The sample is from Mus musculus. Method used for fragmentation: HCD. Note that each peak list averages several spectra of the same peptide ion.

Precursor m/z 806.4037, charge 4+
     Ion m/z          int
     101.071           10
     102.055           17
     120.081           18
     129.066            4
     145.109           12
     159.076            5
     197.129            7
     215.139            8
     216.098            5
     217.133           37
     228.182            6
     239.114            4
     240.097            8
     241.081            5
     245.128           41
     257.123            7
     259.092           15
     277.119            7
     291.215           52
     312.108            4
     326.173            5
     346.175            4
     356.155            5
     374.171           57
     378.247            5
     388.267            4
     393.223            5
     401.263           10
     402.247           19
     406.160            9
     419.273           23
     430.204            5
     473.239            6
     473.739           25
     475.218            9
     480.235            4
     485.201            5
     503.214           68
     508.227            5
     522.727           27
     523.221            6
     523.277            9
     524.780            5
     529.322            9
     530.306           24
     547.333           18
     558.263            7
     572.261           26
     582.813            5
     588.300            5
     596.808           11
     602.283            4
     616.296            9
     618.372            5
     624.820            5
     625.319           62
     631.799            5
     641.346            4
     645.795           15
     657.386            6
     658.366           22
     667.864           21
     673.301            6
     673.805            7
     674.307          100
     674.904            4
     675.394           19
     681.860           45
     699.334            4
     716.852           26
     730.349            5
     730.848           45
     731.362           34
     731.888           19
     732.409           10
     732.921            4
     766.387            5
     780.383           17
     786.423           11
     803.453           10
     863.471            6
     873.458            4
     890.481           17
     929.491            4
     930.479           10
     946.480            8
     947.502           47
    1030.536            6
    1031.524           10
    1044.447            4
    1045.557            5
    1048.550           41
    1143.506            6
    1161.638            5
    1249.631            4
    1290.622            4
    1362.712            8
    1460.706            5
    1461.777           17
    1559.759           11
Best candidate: [iTRAQ4plex]-S[Phospho]ESK[iTRAQ4plex]EDVFGLVPFEEITGSQQQQK[iTRAQ4plex]
Estimated confidence: medium
Competing matches: [iTRAQ4plex]-SES[Phospho]K[iTRAQ4plex]EDVFGLVPFEEITGSQQQQK[iTRAQ4plex] [very low]
Too few site-determining ions to place the modification firmly.
From protein: BMP-2-inducible protein kinase (Bmp2k, Q91Z96)
Residues: 927-950
Protein's organism: Mus musculus
Peak assignments (best match): [(101.071, "immonium Q"), (102.055, "immonium E"), (120.081, "immonium F"), (145.109, "tag ion"), (159.076, "internal TG"), (197.129, "internal VP"), (215.139, "internal IT"), (216.098, "internal SQ"), (217.133, "internal PF-CO"), (241.081, "internal EE-H2O"), (245.128, "internal PF"), (257.123, "internal QQ"), (259.092, "internal EE"), (277.119, "internal FE"), (291.215, "y1"), (312.108, "b1"), (356.155, "internal PFE-H2O"), (374.171, "internal PFE"), (401.263, "y2-H2O"), (402.247, "y2-NH3"), (406.160, "internal FEE"), (419.273, "y2"), (430.204, "b3-H3PO4"), (473.239, "internal VPFE"), (473.739, "b6-H3PO4++"), (503.214, "internal PFEE"), (522.727, "b6++"), (523.221, "b6++ isotope"), (523.277, "b7-H3PO4++"), (524.780, "y8++"), (529.322, "y3-H2O"), (530.306, "y3-NH3"), (547.333, "y3"), (572.261, "b7++"), (596.808, "b8-H3PO4++"), (616.296, "internal PFEEI"), (625.319, "b9-H3PO4++"), (645.795, "b8++"), (657.386, "y4-H2O"), (658.366, "y4-NH3"), (674.307, "b9++"), (675.394, "y4"), (681.860, "b10-H3PO4++"), (730.848, "b10++"), (731.362, "b10++ isotope"), (780.383, "b11++"), (786.423, "y5-NH3"), (803.453, "y5"), (873.458, "y6-NH3"), (890.481, "y6"), (929.491, "y7-H2O"), (930.479, "y7-NH3"), (946.480, "b6-H3PO4"), (947.502, "y7"), (1030.536, "y8-H2O"), (1044.447, "b6"), (1048.550, "y8"), (1143.506, "b7"), (1161.638, "y9"), (1249.631, "b9-H3PO4"), (1362.712, "b10-H3PO4"), (1461.777, "b11-H3PO4"), (1559.759, "b11")]